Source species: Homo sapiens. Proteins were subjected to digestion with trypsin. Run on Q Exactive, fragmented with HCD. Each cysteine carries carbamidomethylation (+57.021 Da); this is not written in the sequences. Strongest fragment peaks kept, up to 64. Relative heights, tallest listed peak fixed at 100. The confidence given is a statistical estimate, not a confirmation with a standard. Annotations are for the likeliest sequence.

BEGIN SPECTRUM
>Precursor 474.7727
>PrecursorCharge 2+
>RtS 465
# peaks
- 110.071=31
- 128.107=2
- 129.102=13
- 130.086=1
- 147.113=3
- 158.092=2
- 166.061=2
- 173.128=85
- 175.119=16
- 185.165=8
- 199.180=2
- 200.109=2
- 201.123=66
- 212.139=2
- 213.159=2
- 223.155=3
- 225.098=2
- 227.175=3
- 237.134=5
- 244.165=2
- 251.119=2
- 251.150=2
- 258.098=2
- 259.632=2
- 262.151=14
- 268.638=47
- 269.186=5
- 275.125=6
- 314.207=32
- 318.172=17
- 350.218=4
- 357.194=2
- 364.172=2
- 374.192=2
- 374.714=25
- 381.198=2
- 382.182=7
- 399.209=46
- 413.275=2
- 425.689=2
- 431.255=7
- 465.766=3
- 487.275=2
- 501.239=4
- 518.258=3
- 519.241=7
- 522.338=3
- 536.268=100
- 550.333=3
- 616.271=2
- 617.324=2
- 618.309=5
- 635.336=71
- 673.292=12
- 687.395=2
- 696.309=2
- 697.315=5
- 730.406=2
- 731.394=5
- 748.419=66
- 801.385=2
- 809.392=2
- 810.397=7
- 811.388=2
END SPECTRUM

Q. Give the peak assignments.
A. 110.07 imm(H), 158.09 y1-NH3+, 173.13 a2+, 175.12 y1+, 185.17 internal-LV-CO, 199.18 internal-LL-CO, 201.12 b2+, 213.16 internal-LV, 225.10 internal-HS, 227.18 internal-LL, 237.13 internal-VH, 259.63 y4-H2O++, 262.15 y2+, 268.64 y4++, 275.13 internal-HH, 314.21 b3+, 318.17 y5++, 350.22 internal-LVH, 374.19 internal-VHH, 374.71 y6++, 381.20 y3-H2O+, 382.18 y3-NH3+, 399.21 y3+, 413.28 b4+, 431.26 y7++, 465.77 prec-H2O++, 487.28 internal-LVHH, 518.26 y4-H2O+, 519.24 y4-NH3+, 522.34 a5+, 536.27 y4+, 550.33 b5+, 617.32 y5-H2O+, 618.31 y5-NH3+, 635.34 y5+, 687.40 b6+, 730.41 y6-H2O+, 731.39 y6-NH3+, 748.42 y6+

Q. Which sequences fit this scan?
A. SLLVHHSR (0.99)